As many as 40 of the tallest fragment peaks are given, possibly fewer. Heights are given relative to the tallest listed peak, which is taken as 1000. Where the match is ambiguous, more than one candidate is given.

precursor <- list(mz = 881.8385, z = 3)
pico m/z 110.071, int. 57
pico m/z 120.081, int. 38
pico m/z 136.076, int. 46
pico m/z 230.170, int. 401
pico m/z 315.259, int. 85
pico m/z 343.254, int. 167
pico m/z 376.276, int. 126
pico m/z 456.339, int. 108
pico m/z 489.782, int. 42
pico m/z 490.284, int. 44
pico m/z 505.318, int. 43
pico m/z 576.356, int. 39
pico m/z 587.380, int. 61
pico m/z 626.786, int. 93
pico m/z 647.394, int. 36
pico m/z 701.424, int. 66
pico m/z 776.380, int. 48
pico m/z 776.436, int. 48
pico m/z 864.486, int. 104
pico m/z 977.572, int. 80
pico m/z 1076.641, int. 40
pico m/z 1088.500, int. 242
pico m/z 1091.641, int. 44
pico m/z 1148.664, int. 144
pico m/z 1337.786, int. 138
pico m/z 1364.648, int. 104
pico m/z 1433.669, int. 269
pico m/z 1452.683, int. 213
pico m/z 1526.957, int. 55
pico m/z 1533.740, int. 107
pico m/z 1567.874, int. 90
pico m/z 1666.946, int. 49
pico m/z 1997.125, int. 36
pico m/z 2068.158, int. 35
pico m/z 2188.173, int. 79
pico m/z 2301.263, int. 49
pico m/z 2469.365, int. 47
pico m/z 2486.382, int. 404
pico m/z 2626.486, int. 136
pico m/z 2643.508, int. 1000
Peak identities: [(376.276, "y1 +K[TMT6plex]"), (505.318, "y2 +E"), (576.356, "y3 +A"), (647.394, "y4 +A"), (776.436, "y5 +E"), (1337.786, "y8 +GFK[TMT6plex]"), (1567.874, "y10 +TE"), (1666.946, "y11 +V"), (2188.173, "y15"), (2301.263, "y16 +I"), (343.254, "b1 +[TMT6plex]-L"), (456.339, "b2 +I"), (587.380, "b3 +M"), (701.424, "b4 +N"), (864.486, "b5 +Y"), (977.572, "b6 +L"), (1076.641, "b7 +V"), (1997.125, "b13"), (2068.158, "b14 +A"), (315.259, "a1"), (2643.508, "p"), (120.081, "Imm-F"), (136.076, "Imm-Y"), (230.170, "tag ion")]
Suggested sequence: [TMT6plex]-LIMNYLVTEGFK[TMT6plex]EAAEK[TMT6plex]
Confidence: firm
Mods: a TMT 6/10/11-plex tag on the N-terminus, a TMT 6/10/11-plex tag on K12 and a TMT 6/10/11-plex tag on K17 | Molecular formula: C113[13C]12H202N23[15N]3O33S | Theoretical neutral mass: 2642.4962 Da | Mass error: -1.0 ppm | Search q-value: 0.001 | Observed mass: 2642.494 Da | Stretches of unproven order: T8-E9, G10-K12

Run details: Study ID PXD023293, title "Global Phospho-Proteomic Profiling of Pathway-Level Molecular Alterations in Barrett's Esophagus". Biological source: Homo sapiens. Sample details: material: esophageal biopsy; multiplexed: Barrett's esophagus, paired adjacent normal and non-Barrett's control biopsies. Digest: trypsin. The instrument in this experiment was Q Exactive HF-X. Fragments with a clear isotope pattern were recalculated as singly charged ions.